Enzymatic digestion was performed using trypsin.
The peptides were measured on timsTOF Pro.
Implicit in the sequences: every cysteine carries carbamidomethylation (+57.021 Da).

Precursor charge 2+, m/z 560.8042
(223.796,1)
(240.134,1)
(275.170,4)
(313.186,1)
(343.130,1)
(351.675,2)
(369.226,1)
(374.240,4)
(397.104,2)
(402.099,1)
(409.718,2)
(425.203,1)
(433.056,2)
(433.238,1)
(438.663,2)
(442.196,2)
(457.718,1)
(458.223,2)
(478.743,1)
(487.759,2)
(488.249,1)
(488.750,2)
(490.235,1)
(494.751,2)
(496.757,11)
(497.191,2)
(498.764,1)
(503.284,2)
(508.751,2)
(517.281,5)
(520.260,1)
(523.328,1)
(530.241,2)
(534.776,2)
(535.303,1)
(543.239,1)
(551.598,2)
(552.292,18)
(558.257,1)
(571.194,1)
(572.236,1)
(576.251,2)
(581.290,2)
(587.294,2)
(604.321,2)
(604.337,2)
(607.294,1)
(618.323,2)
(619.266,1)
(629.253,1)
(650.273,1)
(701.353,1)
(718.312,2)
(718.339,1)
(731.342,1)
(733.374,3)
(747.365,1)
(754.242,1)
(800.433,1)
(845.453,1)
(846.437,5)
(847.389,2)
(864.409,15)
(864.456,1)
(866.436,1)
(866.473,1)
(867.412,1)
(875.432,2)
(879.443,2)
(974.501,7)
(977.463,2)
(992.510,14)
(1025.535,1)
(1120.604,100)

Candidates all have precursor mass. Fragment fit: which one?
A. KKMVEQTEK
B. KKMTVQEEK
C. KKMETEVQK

C (KKMETEVQK).

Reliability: high
Peak annotations: y2 at 275.17; y3 at 374.24; internal-TEVQ at 458.22; b8-H2O^2+ at 478.74; b8^2+ at 487.76; y8-NH3^2+ at 488.25; internal-KMET at 490.24; y8^2+ at 496.76; y4 at 503.28; b4 at 517.28; precursor-NH3^2+ at 552.29; y5-NH3 at 587.29; y5 at 604.34; b5 at 618.32; y6 at 733.37; b6 at 747.37; b7 at 846.44; y7-NH3 at 847.39; y7 at 864.41; b8 at 974.50; y8 at 992.51; precursor at 1120.60